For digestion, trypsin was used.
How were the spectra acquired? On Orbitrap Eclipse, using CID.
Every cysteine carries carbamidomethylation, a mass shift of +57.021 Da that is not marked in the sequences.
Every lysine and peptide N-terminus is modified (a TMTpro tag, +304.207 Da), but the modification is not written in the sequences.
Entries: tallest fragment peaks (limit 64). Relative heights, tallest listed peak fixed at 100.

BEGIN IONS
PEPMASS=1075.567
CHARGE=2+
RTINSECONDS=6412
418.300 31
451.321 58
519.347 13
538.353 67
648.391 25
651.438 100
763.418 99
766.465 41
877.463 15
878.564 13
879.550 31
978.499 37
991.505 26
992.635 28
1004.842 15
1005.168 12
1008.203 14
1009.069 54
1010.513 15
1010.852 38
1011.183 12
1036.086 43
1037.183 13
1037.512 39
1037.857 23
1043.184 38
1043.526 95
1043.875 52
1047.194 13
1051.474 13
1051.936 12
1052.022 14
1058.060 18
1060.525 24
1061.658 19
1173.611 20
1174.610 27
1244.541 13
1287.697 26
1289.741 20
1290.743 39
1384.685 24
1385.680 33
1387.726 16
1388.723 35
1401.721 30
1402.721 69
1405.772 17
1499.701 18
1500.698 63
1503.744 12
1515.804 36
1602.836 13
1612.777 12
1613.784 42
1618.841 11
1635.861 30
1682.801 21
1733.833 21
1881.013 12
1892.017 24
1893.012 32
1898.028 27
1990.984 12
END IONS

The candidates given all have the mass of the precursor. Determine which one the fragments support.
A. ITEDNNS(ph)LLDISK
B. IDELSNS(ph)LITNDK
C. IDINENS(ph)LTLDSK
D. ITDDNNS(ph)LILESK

Choose A, ITEDNNS(ph)LLDISK. Compare the matched b and y ions: 16 for A, 3 for B, 6 for C and 7 for D.

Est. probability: 99%
Assigned peaks: 451.32 [y1], 538.35 [y2], 651.44 [y3], 766.47 [y4], 879.55 [y5], 992.64 [y6], 1387.73 [y9], 418.30 [b1], 519.35 [b2], 648.39 [b3], 763.42 [b4], 877.46 [b5], 991.51 [b6], 1384.69 [b9], 1499.70 [b10], 1612.78 [b11], 1061.66 [y7-H3PO4], 1289.74 [y9-H3PO4], 1613.78 [y11-H2O], 1060.53 [b7-H3PO4], 1173.61 [b8-H3PO4], 1401.72 [b10-H3PO4], 1682.80 [b12-NH3], 1174.61 [b8-H3PO4 isotope], 1385.68 [b9 isotope]